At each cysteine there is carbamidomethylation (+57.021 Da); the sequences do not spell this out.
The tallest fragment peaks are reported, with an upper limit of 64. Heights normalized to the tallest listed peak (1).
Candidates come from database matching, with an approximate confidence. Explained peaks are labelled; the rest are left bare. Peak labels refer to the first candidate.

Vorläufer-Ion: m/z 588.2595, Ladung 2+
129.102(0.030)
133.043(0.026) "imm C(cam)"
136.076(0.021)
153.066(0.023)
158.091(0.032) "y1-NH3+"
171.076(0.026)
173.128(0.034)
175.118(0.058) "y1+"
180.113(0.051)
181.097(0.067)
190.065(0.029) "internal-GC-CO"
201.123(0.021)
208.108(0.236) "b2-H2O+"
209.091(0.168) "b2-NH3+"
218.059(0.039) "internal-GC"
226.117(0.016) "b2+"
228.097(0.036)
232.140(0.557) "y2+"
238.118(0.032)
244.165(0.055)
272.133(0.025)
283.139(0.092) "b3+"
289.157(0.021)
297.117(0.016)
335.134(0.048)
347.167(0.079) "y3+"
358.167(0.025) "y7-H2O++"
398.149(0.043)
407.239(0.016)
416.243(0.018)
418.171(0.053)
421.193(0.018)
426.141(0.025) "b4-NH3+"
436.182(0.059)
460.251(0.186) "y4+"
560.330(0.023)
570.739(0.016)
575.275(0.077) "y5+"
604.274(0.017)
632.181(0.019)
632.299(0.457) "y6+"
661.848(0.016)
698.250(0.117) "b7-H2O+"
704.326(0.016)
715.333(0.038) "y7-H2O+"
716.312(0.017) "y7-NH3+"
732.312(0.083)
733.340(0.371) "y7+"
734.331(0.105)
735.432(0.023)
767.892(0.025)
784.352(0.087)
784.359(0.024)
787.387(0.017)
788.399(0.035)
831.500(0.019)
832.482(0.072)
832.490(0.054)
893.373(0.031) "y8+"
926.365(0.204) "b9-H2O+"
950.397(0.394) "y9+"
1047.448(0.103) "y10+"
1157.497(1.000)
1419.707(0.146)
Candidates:
- QPGCTGDLDGR, probability 0.99
Formula: C45H74N16O19S
Theoretical neutral mass: 1174.5037 Da
Precursor error: +0.6 ppm
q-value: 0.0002
Observed mass: 1174.504 Da

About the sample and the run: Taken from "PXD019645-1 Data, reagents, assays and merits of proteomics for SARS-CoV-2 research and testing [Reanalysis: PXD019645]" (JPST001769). The enzyme used for digestion was trypsin. The data come from Orbitrap Fusion Lumos.